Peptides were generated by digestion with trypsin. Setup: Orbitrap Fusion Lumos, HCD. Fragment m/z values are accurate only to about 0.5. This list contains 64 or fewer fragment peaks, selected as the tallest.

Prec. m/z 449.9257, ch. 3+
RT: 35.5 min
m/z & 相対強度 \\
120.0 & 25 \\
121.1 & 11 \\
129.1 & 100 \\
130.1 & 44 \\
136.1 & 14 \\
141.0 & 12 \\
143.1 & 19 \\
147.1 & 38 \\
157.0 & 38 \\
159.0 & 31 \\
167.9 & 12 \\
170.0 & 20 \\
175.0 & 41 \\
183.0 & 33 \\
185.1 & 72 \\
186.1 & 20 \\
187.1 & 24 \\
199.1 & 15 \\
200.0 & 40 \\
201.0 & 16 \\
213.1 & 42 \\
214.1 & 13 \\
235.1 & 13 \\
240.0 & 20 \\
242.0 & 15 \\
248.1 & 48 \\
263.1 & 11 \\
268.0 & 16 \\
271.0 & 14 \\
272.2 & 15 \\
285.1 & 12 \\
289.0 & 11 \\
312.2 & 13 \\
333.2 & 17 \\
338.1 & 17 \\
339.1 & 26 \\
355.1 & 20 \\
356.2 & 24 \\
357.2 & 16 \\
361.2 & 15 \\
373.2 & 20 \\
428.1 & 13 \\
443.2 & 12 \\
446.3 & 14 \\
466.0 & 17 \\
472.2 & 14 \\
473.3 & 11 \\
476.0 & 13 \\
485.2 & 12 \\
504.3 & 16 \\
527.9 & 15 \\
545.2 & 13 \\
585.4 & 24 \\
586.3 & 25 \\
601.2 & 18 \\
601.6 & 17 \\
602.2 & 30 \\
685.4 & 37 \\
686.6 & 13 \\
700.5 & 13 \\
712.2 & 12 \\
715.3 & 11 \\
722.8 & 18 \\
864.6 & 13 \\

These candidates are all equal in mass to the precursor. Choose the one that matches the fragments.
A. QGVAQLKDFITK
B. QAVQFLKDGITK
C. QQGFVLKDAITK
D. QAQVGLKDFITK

(A)
b and y ions that find a matching peak: 9 for A, 6 for B, 5 for C and 7 for D.

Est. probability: 0.99
Peak annotations: 120.0 -> immonium F; 129.1 -> y1-H2O+; 147.1 -> y1+; 248.1 -> y2+; 285.1 -> b3+; 338.1 -> b4-H2O+; 356.2 -> b4+; 361.2 -> y3+; 601.2 -> b11++ or y11-H2O++; 864.6 -> y7+